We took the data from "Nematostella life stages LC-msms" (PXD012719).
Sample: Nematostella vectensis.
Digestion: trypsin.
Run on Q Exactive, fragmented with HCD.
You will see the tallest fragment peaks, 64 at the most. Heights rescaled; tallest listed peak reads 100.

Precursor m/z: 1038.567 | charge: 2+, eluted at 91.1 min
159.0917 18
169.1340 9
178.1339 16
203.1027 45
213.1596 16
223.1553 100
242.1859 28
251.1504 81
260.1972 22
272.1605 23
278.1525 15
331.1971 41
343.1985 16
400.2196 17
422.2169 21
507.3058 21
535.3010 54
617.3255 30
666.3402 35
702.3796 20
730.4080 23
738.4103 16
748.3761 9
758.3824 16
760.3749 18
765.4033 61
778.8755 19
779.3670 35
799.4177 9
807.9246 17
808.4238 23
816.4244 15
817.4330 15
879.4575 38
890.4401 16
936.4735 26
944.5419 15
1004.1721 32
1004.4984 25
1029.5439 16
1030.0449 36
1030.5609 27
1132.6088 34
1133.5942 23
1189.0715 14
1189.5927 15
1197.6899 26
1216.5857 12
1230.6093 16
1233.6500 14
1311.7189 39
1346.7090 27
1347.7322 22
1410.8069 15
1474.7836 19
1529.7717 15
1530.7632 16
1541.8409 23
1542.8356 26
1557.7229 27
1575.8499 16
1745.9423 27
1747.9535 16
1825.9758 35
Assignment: HIGNIMVNGPVTLGATGLKPS
ID confidence: very high
Molecular formula: C91H154N26O27S
Share of listed intensity explained: 67%
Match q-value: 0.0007
Species: Nematostella vectensis
Neutral mass: 2075.119 Da
Cleavage: one end was not made by the enzyme
Order not fixed by the main ion series: H1-I2, G3-N4, P10-V11, G17-L18, P20-S21
Interpreted peaks:
159.0917 18 none
169.1340 9 none
178.1339 16 none
203.1027 45 y2
213.1596 16 none
223.1553 100 a2
242.1859 28 int(LK)
251.1504 81 b2
260.1972 22 none
272.1605 23 int(TLG)
278.1525 15 none
331.1971 41 y3
343.1985 16 int(TLGA)
400.2196 17 none
422.2169 21 b4
507.3058 21 a5
535.3010 54 b5
617.3255 30 b12²⁺
666.3402 35 b6
702.3796 20 b14²⁺
730.4080 23 y8
738.4103 16 none
748.3761 9 b7-NH3
758.3824 16 none
760.3749 18 none
765.4033 61 b7
778.8755 19 none
779.3670 35 none
799.4177 9 none
807.9246 17 b17-H2O²⁺
808.4238 23 b17-NH3²⁺
816.4244 15 none
817.4330 15 none
879.4575 38 b8
890.4401 16 none
936.4735 26 b9
944.5419 15 y10
1004.1721 32 none
1004.4984 25 none
1029.5439 16 prec-H2O²⁺
1030.0449 36 prec-NH3²⁺
1030.5609 27 none
1132.6088 34 b11
1133.5942 23 none
1189.0715 14 none
1189.5927 15 none
1197.6899 26 y13
1216.5857 12 none
1230.6093 16 none
1233.6500 14 b12
1311.7189 39 y14
1346.7090 27 b13
1347.7322 22 none
1410.8069 15 y15
1474.7836 19 b15
1529.7717 15 none
1530.7632 16 none
1541.8409 23 y16
1542.8356 26 y16 M+1
1557.7229 27 none
1575.8499 16 b16
1745.9423 27 b18
1747.9535 16 none
1825.9758 35 y19